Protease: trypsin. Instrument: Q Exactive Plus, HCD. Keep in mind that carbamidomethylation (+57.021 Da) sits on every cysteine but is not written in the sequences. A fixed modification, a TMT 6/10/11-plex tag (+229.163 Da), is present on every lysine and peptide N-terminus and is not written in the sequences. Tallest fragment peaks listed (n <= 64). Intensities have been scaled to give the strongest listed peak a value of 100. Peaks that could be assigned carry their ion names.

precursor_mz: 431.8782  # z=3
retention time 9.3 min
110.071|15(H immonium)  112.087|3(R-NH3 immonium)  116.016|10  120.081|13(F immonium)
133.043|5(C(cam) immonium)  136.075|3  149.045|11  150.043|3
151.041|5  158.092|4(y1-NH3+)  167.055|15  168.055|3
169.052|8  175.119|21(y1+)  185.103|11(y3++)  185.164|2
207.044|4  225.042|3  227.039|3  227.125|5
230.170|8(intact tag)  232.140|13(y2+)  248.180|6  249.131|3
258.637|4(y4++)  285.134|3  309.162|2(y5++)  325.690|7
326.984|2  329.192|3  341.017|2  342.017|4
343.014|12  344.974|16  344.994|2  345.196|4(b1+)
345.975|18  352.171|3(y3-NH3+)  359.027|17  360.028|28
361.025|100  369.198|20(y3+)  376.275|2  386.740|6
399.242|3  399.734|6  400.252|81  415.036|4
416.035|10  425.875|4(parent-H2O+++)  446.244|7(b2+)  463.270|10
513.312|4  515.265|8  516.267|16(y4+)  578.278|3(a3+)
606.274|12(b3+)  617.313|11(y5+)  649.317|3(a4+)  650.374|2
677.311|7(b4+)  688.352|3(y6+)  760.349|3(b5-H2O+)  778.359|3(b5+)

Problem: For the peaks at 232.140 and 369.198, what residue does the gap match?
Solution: The gap amounts to 137.058; the matching residue is histidine (H) at residue mass 137.059.

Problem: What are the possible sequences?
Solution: DTCATFHGR (0.99)